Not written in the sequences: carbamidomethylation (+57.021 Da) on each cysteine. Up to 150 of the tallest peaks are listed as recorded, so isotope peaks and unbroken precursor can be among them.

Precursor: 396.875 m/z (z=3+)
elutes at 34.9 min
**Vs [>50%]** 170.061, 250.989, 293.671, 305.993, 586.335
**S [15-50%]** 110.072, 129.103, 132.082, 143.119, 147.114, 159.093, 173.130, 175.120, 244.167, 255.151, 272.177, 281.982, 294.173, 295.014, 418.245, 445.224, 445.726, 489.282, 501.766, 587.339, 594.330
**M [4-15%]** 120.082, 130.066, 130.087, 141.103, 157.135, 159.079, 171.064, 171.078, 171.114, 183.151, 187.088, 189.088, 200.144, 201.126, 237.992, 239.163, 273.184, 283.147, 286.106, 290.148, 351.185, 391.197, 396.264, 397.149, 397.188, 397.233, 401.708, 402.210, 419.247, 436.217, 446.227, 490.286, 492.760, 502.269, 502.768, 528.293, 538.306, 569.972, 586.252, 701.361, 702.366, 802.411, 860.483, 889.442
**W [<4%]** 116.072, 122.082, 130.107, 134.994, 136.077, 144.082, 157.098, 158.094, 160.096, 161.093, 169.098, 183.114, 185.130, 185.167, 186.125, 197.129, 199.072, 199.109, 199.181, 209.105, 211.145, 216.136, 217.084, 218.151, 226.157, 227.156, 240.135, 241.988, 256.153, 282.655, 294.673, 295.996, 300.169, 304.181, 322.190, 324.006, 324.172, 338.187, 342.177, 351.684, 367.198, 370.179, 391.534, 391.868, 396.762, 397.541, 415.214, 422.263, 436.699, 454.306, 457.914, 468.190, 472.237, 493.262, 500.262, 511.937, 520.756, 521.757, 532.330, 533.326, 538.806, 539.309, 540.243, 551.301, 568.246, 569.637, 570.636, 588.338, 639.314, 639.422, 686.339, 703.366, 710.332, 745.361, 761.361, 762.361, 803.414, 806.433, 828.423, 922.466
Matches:
- WLSTDPAKDR (0.99)
Formula: C52H81N15O17
Backbone bonds with an ion: 9 of 9
Taxon: Homo sapiens
Neutral mass: 1187.603 Da
Order taken from the database: none
Ions assigned: 175.120 y1, 290.148 y2, 418.245 y3, 489.282 y4, 586.335 y5, 293.671 y5^2+, 701.361 y6, 351.185 y6^2+, 802.411 y7, 401.708 y7^2+, 889.442 y8, 445.224 y8^2+, 501.766 y9^2+, 300.169 b2, 158.094 y1-17, 342.177 y6-18^2+, 436.217 y8-18^2+, 492.760 y9-18^2+, 272.177 a2, 391.197 precursor-17^3+, 159.093 immonium W, 160.096 immonium W 13C, 273.184 a2 13C, 294.173 y5^2+ 13C, 294.673 y5^2+ 13C2, 351.684 y6^2+ 13C, 391.534 precursor-17^3+ 13C, 391.868 precursor-17^3+ 13C2, 402.210 y7^2+ 13C, 419.247 y3 13C, 445.726 y8^2+ 13C, 446.227 y8^2+ 13C2, 490.286 y4 13C, 493.262 y9-18^2+ 13C, 502.269 y9^2+ 13C, 502.768 y9^2+ 13C2, 587.339 y5 13C, 588.338 y5 13C2, 702.366 y6 13C, 703.366 y6 13C2, 803.414 y7 13C

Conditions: Species of origin: Homo sapiens. Peptides were fragmented with HCD.